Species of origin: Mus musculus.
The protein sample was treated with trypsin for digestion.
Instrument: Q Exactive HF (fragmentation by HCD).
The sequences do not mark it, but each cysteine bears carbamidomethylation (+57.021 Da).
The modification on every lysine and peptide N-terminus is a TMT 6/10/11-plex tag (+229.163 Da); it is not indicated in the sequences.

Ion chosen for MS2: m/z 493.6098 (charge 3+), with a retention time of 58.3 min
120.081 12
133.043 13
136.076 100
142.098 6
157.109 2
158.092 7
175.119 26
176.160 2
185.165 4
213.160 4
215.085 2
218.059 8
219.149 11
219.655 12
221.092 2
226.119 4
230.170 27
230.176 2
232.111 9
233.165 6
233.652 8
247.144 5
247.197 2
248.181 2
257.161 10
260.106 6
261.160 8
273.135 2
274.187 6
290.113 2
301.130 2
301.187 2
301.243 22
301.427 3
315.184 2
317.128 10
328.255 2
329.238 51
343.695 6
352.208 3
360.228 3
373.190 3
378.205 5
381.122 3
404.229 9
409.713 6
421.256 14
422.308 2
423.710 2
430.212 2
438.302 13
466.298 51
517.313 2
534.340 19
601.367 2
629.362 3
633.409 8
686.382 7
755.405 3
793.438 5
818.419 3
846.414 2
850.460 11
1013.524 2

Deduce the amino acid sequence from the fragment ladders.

The precursor has m/z 493.6098 and charge 3+, which gives a neutral mass of 1477.808 Da.

y ladder (C-terminus first), start = water + proton (19.018):
y1 175.119: +156.101 = R
y2 274.187: +99.068 = V
y3 421.256: +147.069 = F
y4 534.340: +113.084 = L/I
y5 633.409: +99.069 = V
y6 793.438: +160.029 = C(+57.02)
y7 850.460: +57.022 = G
y8 1013.524: +163.064 = Y
The last y ion falls 465.29 short of MH+, which corresponds to a gap consistent with H + V, after taking off the terminal +229.16

b fragments, read from the N-terminus, starting with one proton (1.007):
b1 329.238: +328.231 = V with the terminal +229.16
b2 466.298: +137.060 = H
b3 629.362: +163.064 = Y
b4 686.382: +57.020 = G
b5 846.414: +160.032 = C(+57.02)

VHYGCVIFVR matches; calculated mass 1477.807 Da. The ladders do not distinguish L from I.

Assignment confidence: 99%
Explained peaks: 120.08 F immonium; 133.04 C(cam) immonium; 136.08 Y immonium; 157.11 y1-H2O; 158.09 y1-NH3; 175.12 y1; 185.17 VI-CO internal; 213.16 VI internal; 218.06 GC internal; 219.15 FV-CO internal; 221.09 YG internal; 230.17 tag ion; 232.11 CV-CO internal; 233.17 IF-CO internal; 233.65 b2^2; 247.14 FV internal; 257.16 y2-NH3; 260.11 CV internal; 261.16 IF internal; 273.14 HY-CO internal; 274.19 y2; 301.13 HY internal; 301.24 a1; 315.18 b3^2; 317.13 GCV internal; 329.24 b1; 343.70 b4^2; 360.23 VIF internal; 373.19 CVI internal; 381.12 YGC internal; 404.23 y3-NH3; 421.26 y3; 423.71 b5^2; 430.21 GCVI internal; 438.30 a2; 466.30 b2; 517.31 y4-NH3; 534.34 y4; 601.37 a3; 629.36 b3; 633.41 y5; 686.38 b4; 793.44 y6; 818.42 a5; 846.41 b5; 850.46 y7; 1013.52 y8